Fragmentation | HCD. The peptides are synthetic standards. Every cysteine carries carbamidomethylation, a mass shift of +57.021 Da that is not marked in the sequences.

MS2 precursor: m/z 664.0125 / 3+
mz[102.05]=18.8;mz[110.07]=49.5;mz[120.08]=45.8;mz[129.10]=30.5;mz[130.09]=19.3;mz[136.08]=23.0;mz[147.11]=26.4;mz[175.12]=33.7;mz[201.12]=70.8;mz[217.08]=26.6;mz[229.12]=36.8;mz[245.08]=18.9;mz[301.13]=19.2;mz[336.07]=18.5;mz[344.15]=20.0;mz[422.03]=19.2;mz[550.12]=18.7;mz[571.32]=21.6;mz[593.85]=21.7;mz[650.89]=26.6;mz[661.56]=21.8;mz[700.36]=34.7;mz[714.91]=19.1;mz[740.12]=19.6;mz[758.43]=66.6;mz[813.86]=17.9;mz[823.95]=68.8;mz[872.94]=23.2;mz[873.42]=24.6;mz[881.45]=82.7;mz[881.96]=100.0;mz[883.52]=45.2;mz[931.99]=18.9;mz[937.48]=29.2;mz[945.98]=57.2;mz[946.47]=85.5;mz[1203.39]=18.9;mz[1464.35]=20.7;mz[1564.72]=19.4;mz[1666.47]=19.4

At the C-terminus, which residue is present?
Arginine [R].

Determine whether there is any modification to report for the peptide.
None to report.

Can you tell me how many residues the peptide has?
Its length is 16 residues.

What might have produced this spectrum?
1. VEDMSELFRPFHTLLR (0.99)

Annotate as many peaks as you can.
102.05 immonium E, 110.07 immonium H, 120.08 immonium F, 175.12 y1, 201.12 a2, 217.08 internal-SE, 229.12 b2, 245.08 internal-ED, 344.15 b3, 593.85 y9(2+), 714.91 y11(2+), 758.43 y12(2+), 823.95 y13(2+), 872.94 y14-NH3(2+), 881.45 y14(2+), 881.96 y14(2+) 13C, 883.52 y7, 945.98 y15(2+), 946.47 y15(2+) 13C

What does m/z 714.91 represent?
Assignment for m/z 714.91: y11(2+), i.e. the last 11 residues (ELFRPFHTLLR), charge 2+.